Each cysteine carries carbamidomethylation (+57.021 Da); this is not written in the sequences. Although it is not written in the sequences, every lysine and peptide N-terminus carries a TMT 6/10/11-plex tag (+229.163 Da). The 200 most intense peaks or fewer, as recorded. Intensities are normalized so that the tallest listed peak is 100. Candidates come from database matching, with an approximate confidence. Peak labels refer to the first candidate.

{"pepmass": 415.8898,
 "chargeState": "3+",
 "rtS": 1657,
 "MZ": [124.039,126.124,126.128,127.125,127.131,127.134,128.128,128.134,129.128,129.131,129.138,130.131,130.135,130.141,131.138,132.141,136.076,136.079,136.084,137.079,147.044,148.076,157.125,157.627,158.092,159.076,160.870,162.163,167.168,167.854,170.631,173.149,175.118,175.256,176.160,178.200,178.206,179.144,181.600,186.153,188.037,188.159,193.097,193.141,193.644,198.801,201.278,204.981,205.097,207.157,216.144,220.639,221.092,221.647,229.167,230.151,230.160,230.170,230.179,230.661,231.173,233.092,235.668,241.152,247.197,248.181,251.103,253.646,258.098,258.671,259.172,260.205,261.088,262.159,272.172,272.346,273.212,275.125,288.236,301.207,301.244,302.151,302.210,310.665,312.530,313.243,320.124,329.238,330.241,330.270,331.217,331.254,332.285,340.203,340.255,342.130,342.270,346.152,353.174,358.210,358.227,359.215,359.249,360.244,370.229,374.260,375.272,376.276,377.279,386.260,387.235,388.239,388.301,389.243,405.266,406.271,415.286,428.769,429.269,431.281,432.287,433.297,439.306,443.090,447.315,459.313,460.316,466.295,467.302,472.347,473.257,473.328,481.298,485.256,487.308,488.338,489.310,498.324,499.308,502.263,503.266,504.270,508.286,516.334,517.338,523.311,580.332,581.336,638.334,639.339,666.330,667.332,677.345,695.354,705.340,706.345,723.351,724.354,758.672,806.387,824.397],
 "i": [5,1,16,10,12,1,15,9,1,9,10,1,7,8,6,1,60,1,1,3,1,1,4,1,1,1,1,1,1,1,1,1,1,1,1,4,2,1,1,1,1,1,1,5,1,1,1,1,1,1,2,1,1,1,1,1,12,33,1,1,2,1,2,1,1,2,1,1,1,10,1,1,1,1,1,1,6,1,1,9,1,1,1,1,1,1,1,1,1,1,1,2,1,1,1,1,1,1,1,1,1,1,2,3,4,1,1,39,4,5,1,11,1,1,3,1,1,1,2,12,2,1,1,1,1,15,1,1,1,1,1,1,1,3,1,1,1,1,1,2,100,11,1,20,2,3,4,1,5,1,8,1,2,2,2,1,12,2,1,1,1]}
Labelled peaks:
376.276,y1 +K
523.311,y2 +M[Oxidation]
262.159,y2++
580.332,y3 +G
301.207,b1 +A
388.239,b2 +S
503.266,b3 +D
666.330,b4 +Y
723.351,b5 +G
359.249,y1-NH3
459.313,y2-CH4SO
230.160,y2-CH4SO++
253.646,y2-NH3++
516.334,y3-CH4SO
370.229,b2-H2O
485.256,b3-H2O
705.340,b5-H2O
806.387,b6-CH4SO
273.212,a1
360.244,a2
638.334,a4
695.354,a5
193.097,int. YG-CO
221.092,int. YG
136.076,Y immonium
230.170,whole tag
126.124,reporter ion
126.128,reporter ion
127.125,reporter ion
127.131,reporter ion
127.134,reporter ion
128.128,reporter ion
128.134,reporter ion
129.128,reporter ion
129.131,reporter ion
129.138,reporter ion
130.131,reporter ion
130.135,reporter ion
130.141,reporter ion
131.138,reporter ion
132.141,reporter ion M+1
137.079,Y immonium M+1
230.661,y2-CH4SO++ M+1
231.173,whole tag M+1
302.210,b1 M+1
377.279,y1 M+1
389.243,b2 M+1
460.316,y2-CH4SO M+1
504.270,b3 M+1
517.338,y3-CH4SO M+1
581.336,y3 M+1
639.339,a4 M+1
667.332,b4 M+1
706.345,b5-H2O M+1
724.354,b5 M+1
Peptide: ASDYGM[Oxidation]K
Probability: 99%
PTMs: oxidation on M6
Backbone bonds with an ion: 6 of 6
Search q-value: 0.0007
Source protein: Malectin (Mlec, Q6ZQI3)
Protein's organism: Mus musculus
Neutral mass: 1244.648 Da

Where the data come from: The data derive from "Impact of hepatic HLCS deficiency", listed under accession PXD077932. This one is from Mus musculus. The sample: run type: fraction series; material: liver; genotype: Hlcs floxed; time: 24 h fasted; tmt mix: eGFP-injected control and iCre-injected Hlcs liver knockout; fraction: 15. The protease here was trypsin. Peptides were fragmented with HCD and the spectra were recorded on Orbitrap Fusion Lumos.